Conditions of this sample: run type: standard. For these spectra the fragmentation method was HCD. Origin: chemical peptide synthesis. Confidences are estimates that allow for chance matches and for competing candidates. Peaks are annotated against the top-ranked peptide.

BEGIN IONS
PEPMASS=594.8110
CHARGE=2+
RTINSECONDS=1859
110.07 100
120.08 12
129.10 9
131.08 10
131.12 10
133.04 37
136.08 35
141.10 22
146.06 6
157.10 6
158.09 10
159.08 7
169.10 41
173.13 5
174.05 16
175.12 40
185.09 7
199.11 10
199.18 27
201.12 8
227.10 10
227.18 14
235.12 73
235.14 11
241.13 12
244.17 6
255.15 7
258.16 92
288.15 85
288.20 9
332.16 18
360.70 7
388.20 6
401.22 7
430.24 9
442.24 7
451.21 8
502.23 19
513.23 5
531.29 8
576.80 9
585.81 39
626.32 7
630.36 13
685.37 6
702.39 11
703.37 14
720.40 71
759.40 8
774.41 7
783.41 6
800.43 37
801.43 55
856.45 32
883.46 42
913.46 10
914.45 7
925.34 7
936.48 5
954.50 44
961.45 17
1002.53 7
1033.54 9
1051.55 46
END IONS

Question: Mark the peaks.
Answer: y1 (175.12), y6 (720.40), y6++ (360.70), y7 (883.46), y7++ (442.24), y8 (954.50), y9 (1051.55), b2 (235.12), b8 (913.46), y1-NH3 (158.09), y2-H2O (258.16), y6-H2O (702.39), y6-NH3 (703.37), y8-H2O (936.48), y9-H2O (1033.54), b3-H2O (288.15), b4-H2O (451.21), p-H2O++ (585.81), int(PA-CO) (141.10), int(PS-CO) (157.10), int(PA) (169.10), int(SI-CO) (173.13), int(PS) (185.09), int(SI) (201.12), int(PAY) (332.16), immonium H (110.07), immonium F (120.08), immonium Y (136.08)

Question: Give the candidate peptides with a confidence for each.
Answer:
- HPAYPSIFTR, probability 99%

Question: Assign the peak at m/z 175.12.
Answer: Ion y1 is the peak at m/z 175.12: the last residue (R), charge 1+.

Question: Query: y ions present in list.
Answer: y1, y6, y7, y8 and y9.

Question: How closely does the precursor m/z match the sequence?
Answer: Error in ppm: -1.1 (calculated m/z 594.8116).